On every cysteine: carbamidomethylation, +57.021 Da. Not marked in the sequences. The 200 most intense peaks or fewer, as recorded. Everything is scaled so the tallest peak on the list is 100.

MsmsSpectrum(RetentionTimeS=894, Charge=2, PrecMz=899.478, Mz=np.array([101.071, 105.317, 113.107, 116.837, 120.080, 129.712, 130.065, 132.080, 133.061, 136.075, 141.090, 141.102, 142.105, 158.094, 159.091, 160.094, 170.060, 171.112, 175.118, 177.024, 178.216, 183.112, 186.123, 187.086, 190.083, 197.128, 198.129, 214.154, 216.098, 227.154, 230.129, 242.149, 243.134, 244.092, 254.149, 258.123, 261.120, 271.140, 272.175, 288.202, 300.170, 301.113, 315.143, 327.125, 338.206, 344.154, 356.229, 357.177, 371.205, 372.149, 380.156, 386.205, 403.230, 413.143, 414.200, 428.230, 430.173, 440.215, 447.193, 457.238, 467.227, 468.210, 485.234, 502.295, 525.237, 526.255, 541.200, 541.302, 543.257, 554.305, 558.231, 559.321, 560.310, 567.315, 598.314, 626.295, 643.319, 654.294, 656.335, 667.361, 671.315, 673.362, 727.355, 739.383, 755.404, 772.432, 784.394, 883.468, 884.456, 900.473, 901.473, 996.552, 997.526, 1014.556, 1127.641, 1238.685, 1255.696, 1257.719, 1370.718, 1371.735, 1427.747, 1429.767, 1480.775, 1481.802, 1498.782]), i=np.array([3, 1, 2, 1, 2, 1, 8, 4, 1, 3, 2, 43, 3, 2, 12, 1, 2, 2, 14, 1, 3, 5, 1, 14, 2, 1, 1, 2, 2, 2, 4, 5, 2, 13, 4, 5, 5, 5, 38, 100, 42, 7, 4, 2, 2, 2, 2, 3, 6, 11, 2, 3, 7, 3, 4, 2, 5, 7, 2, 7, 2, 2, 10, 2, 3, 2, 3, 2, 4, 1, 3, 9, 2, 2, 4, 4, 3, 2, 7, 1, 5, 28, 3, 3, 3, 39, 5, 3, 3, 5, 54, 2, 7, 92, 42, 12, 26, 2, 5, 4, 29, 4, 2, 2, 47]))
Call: LWAGDQILEVNGVDLR, probability 99%
Mods: none; Theoretical neutral mass: 1796.9421 Da; Explained intensity: 78%; Backbone bonds with an ion: 14 of 15; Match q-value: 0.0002
Matched peaks: [(175.118, "y1"), (288.202, "y2"), (403.230, "y3"), (502.295, "y4"), (559.321, "y5"), (673.362, "y6"), (772.432, "y7"), (901.473, "y8"), (1014.556, "y9"), (1127.641, "y10"), (1255.696, "y11"), (1370.718, "y12"), (1427.747, "y13"), (1498.782, "y14"), (300.170, "b2"), (371.205, "b3"), (428.230, "b4"), (543.257, "b5"), (671.315, "b6"), (784.394, "b7"), (158.094, "y1-17"), (386.205, "y3-17"), (541.302, "y5-18"), (656.335, "y6-17"), (755.404, "y7-17"), (883.468, "y8-18"), (884.456, "y8-17"), (996.552, "y9-18"), (997.526, "y9-17"), (1238.685, "y11-17"), (1480.775, "y14-18"), (525.237, "b5-18"), (654.294, "b6-17"), (272.175, "a2"), (643.319, "a6"), (214.154, "int(QI-28)"), (216.098, "int(DQ-28)"), (230.129, "int(WA-28)"), (242.149, "int(QI)"), (243.134, "int(LE)"), (244.092, "int(DQ)"), (258.123, "int(WA)"), (271.140, "int(VNG)"), (301.113, "int(GDQ)"), (315.143, "int(WAG)"), (357.177, "int(DQI)"), (372.149, "int(AGDQ)"), (414.200, "int(GDQI)"), (430.173, "int(WAGD)"), (101.071, "immonium Q"), (159.091, "immonium W"), (160.094, "immonium W 13C")]

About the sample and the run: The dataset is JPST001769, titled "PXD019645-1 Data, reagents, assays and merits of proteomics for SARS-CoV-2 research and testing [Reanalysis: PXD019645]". Protease: trypsin. Instrument for these spectra: Orbitrap Fusion Lumos.